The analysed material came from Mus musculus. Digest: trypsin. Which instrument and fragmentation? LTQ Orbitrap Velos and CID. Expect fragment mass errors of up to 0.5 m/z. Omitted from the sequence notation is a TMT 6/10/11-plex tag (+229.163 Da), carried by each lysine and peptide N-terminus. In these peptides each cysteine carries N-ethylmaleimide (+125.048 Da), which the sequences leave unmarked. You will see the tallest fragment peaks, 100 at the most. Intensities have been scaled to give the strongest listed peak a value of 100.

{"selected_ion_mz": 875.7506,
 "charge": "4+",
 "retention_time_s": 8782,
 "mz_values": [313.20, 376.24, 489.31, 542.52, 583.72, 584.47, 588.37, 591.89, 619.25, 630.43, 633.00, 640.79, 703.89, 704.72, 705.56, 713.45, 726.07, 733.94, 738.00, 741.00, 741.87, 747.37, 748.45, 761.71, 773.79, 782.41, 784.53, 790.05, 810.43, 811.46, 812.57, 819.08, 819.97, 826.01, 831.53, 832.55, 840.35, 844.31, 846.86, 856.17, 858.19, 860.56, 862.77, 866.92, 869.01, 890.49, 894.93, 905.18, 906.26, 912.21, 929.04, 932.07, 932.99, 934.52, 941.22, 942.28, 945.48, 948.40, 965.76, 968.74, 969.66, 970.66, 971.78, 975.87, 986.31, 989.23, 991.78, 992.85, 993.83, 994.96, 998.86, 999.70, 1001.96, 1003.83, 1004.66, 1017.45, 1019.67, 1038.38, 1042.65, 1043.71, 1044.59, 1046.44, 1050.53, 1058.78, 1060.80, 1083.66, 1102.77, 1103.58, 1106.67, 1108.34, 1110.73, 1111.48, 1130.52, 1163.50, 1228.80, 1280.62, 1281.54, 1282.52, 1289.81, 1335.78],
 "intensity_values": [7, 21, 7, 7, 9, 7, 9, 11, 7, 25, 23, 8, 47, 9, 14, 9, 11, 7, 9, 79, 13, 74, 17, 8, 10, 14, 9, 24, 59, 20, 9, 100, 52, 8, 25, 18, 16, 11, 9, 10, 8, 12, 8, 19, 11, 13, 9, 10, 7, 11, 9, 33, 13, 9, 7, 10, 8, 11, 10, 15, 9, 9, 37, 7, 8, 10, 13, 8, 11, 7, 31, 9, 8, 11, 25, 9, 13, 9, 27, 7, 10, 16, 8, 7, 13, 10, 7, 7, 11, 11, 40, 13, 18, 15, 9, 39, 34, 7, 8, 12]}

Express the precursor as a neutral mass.
The expression (m/z − 1.00728) × 4 evaluates to 3498.973 Da.

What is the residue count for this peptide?
Its length is 26 residues.

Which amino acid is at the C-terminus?
Residue: lysine (K).

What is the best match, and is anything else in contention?
SGECPAALVGGINLLLKPNTSVQFMK
Confidence: very strong
Alternative assignments: none in contention

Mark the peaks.
376.24 = y(1) | 489.31 = y(2)-H2O | 782.41 = y(4) | 819.08 = b(14)²⁺ | 932.07 = b(16)²⁺ | 968.74 = y(6) | 969.66 = y(6) iso1 | 989.23 = y(13)²⁺ | 1046.44 = y(14)²⁺ | 1083.66 = b(8) | 1102.77 = y(15)²⁺ | 1110.73 = b(17)²⁺ | 1280.62 = y(9) | 1281.54 = y(9) iso1

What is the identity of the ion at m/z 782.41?
m/z 782.41 is labelled y(4), which refers to the last 4 residues (QFMK), charge 1+.

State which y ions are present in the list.
y1, y4, y6, y9, y13, y14 and y15.

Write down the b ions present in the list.
b8, b14, b16 and b17.

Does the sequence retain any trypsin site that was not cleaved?
Zero.